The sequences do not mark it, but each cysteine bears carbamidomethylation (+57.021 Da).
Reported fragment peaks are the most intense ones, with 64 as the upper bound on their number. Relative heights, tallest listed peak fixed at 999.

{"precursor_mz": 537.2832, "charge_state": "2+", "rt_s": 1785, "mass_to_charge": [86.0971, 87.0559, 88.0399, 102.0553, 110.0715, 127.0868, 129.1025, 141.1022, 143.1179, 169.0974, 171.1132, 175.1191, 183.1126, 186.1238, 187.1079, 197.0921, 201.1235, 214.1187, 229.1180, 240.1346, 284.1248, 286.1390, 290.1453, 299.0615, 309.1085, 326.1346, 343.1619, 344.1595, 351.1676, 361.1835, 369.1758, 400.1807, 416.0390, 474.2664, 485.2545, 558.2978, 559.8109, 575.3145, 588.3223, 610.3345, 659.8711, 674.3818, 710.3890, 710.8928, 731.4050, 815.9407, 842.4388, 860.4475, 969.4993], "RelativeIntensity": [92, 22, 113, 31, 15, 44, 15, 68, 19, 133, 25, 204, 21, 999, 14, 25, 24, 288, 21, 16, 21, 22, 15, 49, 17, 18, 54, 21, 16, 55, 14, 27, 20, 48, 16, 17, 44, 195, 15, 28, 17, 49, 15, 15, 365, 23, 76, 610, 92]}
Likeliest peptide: NVEGVTLADR (0.99)
PTMs: none
Formula: C44H76N14O17
Monoisotopic mass: 1072.5513 Da
Error: +0.5 ppm
Intensity explained: 82%
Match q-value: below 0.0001
Protein match: ABC transporter, substrate-binding protein (FRAAL1556, Q0RQG3)
Residues: 186-195
Matched peaks: immonium L/I 86.10 | a1 87.06 | immonium D 88.04 | immonium E 102.06 | y1 175.12 | internal VT-H2O 183.11 | a2 186.12 | b2-NH3 197.09 | internal VT 201.12 | b2 214.12 | internal VE 229.12 | internal VEG 286.14 | y2 290.15 | b3-NH3 326.13 | b3 343.16 | y3-NH3 344.16 | y3 361.18 | b4 400.18 | y4 474.27 | y5 575.31 | y6 674.38 | y7 731.41 | y8-H2O 842.44 | y8 860.45

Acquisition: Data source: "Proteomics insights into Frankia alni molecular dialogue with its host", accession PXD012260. Biological source: Frankia alni ACN14a. Proteomic profiling of the nitrogen-fixing actinobacterium Frankia alni ACN14a to define proteins involved in its molecular dialogue with its actinorhizal plant host. The sample: strain: ACN14a. Proteins were subjected to digestion with trypsin. Acquisition instrument: Q Exactive.